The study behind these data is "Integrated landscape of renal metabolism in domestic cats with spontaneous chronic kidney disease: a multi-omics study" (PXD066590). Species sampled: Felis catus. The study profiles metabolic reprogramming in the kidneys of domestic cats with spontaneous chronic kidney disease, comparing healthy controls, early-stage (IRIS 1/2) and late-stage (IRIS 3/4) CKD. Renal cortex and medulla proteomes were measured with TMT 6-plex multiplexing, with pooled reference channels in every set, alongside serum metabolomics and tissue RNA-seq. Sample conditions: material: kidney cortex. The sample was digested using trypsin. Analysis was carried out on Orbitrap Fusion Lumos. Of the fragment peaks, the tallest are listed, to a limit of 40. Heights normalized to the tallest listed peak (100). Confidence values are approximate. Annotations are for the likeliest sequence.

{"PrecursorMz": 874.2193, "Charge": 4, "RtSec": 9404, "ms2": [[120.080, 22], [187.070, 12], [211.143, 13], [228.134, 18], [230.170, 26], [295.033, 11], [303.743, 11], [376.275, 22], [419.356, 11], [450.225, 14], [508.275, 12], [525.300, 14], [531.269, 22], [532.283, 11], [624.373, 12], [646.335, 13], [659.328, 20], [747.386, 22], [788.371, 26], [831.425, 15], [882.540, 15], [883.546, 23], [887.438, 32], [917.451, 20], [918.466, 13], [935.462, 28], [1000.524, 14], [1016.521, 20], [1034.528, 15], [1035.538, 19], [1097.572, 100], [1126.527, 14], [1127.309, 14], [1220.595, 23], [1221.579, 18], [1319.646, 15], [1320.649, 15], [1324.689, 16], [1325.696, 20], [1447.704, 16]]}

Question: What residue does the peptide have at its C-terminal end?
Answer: Arginine (R)

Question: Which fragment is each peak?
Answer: 531.269 y4, 659.328 y5 +Q, 788.371 y6 +E, 887.438 y7 +V, 1000.524 y8 +L, 1097.572 y9 +P, 1324.689 y11 +NL, 646.335 b3 +[+229.1629]-ETW, 747.386 b4 +T, 935.462 b6 +TS, 1034.528 b7 +V, 1220.595 b9 +GE, 1319.646 b10 +V, 1447.704 b11 +Q, 917.451 b6-H2O, 1016.521 b7-H2O, 187.070 int. GE, 211.143 int. LP, 228.134 int. VQ, 525.300 int. PSVLQ, 624.373 int. PSVLQV, 230.170 whole tag, 1320.649 b10 isotope, 1325.696 y11 isotope

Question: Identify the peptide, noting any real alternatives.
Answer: [+229.1629]-ETWTTSVGEVQPSVLQVVNLPLVEQPVC[+57.0215]R 0.99

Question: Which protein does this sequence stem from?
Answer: Prothrombin (F2, A0ABI7XSQ2), residues 509 to 537.

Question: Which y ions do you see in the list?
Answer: y4, y5, y6, y7, y8, y9 and y11.

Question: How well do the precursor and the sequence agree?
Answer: Using the theoretical m/z of 874.2195, one obtains an error of -0.2 ppm.